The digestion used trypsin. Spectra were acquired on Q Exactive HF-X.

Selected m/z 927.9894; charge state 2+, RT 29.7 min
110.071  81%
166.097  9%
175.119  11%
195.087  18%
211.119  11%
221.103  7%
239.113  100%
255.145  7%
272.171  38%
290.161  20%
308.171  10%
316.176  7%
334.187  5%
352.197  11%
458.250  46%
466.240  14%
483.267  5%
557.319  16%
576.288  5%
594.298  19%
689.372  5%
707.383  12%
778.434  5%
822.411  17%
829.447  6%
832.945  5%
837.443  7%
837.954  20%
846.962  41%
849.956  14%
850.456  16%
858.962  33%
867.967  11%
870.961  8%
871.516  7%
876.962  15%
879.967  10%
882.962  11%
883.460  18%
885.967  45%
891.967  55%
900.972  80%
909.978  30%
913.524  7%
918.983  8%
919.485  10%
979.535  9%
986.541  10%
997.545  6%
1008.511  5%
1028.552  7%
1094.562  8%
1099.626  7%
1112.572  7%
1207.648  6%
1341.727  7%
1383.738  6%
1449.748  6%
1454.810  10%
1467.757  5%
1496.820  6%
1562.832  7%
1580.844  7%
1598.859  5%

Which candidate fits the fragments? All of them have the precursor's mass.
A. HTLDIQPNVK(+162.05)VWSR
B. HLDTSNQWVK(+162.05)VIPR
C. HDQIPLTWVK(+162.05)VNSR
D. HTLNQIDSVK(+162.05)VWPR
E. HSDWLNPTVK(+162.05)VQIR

Chosen: D (HTLNQIDSVK(+162.05)VWPR). Matched b and y ions by option: 4 for A, 2 for B, 1 for C, 11 for D and 1 for E.

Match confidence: fairly high, 90%
Fragment assignments: 110.071 -> immonium H; 175.119 -> y1; 211.119 -> a2; 221.103 -> b2-H2O; 239.113 -> b2; 255.145 -> y2-NH3; 272.171 -> y2; 334.187 -> b3-H2O; 352.197 -> b3; 458.250 -> y3; 466.240 -> b4; 557.319 -> y4; 576.288 -> b5-H2O; 594.298 -> b5; 689.372 -> b6-H2O; 707.383 -> b6; 822.411 -> b7; 850.456 -> y13-H2O²⁺; 918.983 -> precursor-H2O²⁺; 919.485 -> precursor-H2O²⁺ M+1; 1008.511 -> b9; 1598.859 -> y12-H2O